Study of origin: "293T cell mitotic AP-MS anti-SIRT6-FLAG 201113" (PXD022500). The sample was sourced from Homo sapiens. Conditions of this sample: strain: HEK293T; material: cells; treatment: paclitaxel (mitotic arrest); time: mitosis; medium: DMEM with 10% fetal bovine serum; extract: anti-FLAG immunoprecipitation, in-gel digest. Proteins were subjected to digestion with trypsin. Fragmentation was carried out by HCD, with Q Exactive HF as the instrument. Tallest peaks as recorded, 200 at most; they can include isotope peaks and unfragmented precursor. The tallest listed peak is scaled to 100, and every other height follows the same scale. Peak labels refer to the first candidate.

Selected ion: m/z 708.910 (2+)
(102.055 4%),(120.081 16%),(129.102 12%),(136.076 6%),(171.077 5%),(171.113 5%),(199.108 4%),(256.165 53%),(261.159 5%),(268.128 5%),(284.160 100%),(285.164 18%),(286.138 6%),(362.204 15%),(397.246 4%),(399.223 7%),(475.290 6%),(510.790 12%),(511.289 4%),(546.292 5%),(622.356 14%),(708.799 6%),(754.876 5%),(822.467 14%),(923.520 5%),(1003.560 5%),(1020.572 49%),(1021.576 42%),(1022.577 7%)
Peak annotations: 261.159: y2+, 362.204: y3+, 475.290: y4+, 622.356: y5+, 822.467: y7+, 923.520: y8+, 1020.572: y9+, 510.790: y9++, 171.077: b2+, 284.160: b3+, 397.246: b4+, 129.102: y1-H2O+, 256.165: a3+, 171.113: int(PT-CO), 199.108: int(PT), 268.128: int(PTS-H2O), 286.138: int(PTS), 399.223: int(LPTS), 546.292: int(PTSIF), 120.081: imm F, 285.164: b3+ isotope, 511.289: y9++ isotope, 1021.576: y9+ isotope, 1022.577: y9+ 2nd isotope
Peptide: [Formyl]-AAILPTSIFLTNK
Match probability: 0.85
Other candidates: other - 0.15
PTMs: formylation on the N-terminus
Molecular formula: C66H109N15O19
Calculated mass: 1415.8024 Da
Share of listed intensity explained: 94%
Backbone bonds with an ion: 9 of 12
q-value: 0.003
Protein: Protein arginine N-methyltransferase 5 (PRMT5, O14744)
Residues: 228-240
Neutral mass: 1415.805 Da
Residues the ladder does not order: A1-A2, S7-I8, N12-K13